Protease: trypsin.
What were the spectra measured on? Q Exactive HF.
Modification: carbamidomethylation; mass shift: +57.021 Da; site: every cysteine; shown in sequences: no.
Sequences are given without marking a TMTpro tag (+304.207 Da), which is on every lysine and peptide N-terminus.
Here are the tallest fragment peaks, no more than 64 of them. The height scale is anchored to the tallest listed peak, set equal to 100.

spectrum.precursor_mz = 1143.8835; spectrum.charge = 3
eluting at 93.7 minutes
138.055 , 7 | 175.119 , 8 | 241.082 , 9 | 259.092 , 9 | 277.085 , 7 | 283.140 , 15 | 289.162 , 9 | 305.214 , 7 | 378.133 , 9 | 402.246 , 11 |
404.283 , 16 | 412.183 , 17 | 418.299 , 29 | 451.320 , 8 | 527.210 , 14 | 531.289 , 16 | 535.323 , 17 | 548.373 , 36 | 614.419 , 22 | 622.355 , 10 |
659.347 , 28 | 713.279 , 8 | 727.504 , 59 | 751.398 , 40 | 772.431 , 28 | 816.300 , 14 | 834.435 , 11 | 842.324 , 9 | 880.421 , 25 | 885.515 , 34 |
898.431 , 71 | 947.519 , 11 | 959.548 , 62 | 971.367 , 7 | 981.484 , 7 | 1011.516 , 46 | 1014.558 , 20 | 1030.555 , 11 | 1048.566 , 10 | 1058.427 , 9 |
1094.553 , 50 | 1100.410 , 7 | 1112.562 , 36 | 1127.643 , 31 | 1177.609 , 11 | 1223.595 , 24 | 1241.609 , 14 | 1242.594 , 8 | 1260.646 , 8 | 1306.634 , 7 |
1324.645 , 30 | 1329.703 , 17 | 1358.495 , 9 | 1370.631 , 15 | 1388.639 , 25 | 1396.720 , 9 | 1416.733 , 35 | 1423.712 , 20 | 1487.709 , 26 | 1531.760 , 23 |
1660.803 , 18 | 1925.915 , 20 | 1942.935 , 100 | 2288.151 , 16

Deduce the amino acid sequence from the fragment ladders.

The uncharged mass of the precursor at m/z 1143.8835 (3+) is 3428.629 Da.

y fragments, read from the C-terminus, starting with one water and one proton (19.018):
y1 175.119: +156.101 = R
y2 289.162: +114.043 = N
y3 402.246: +113.084 = L/I
y4 531.289: +129.043 = E
y5 659.347: +128.058 = Q
y6 772.431: +113.084 = L/I
y7 885.515: +113.084 = L/I
y8 1014.558: +129.043 = E
y9 1127.643: +113.085 = L/I
y11 1329.703: +202.060 = a gap, perhaps A + M, or D + S
y12 1416.733: +87.030 = S
y13 1531.760: +115.027 = D
y14 1660.803: +129.043 = E
y 1942.935: +282.132 = a gap, left open
From the last y ion up to MH+: 1486.70 = a gap, left open

b series, read from the N-terminus, beginning at a proton (1.007):
b1 404.283: +403.276 = V with the terminal +304.21
b2 535.323: +131.040 = M
b3 622.355: +87.032 = S
b4 751.398: +129.043 = E
b5 898.431: +147.033 = M(+15.99)
b6 1011.516: +113.085 = L/I
b7 1112.562: +101.046 = T
b8 1241.609: +129.047 = E
b9 1388.639: +147.030 = M(+15.99)
b10 1487.709: +99.070 = V

These singly charged ions give only part of the sequence: VMSEM[Oxidation]LTEM[Oxidation]V{282.132}EDS{202.060}LELLQELNR. L stands for leucine or isoleucine, which have the same mass.

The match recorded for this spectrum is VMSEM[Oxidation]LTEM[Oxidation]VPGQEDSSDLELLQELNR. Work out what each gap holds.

PGQ weighs 282.133, for the gap of 282.132.
SD weighs 202.059, for the gap of 202.060.
Calculated mass 3428.632 Da; observed 3428.629 Da.

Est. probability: 99%
Peaks accounted for: 175.119 -> y1, 277.085 -> internal EM[Oxidation], 283.140 -> internal PGQ, 289.162 -> y2, 305.214 -> tag ion, 378.133 -> internal TEM[Oxidation], 402.246 -> y3, 404.283 -> b1, 412.183 -> internal PGQE, 527.210 -> internal PGQED, 531.289 -> y4, 535.323 -> b2, 622.355 -> b3, 659.347 -> y5, 751.398 -> b4, 772.431 -> y6, 834.435 -> b5-CH4SO, 880.421 -> b5-H2O, 885.515 -> y7, 898.431 -> b5, 947.519 -> b6-CH4SO, 1011.516 -> b6, 1014.558 -> y8, 1048.566 -> b7-CH4SO, 1094.553 -> b7-H2O, 1112.562 -> b7, 1127.643 -> y9, 1177.609 -> b8-CH4SO, 1223.595 -> b8-H2O, 1241.609 -> b8, 1324.645 -> b9-CH4SO, 1329.703 -> y11, 1370.631 -> b9-H2O, 1388.639 -> b9, 1416.733 -> y12, 1423.712 -> b10-CH4SO, 1487.709 -> b10, 1531.760 -> y13, 1660.803 -> y14, 1925.915 -> y17-NH3, 1942.935 -> y17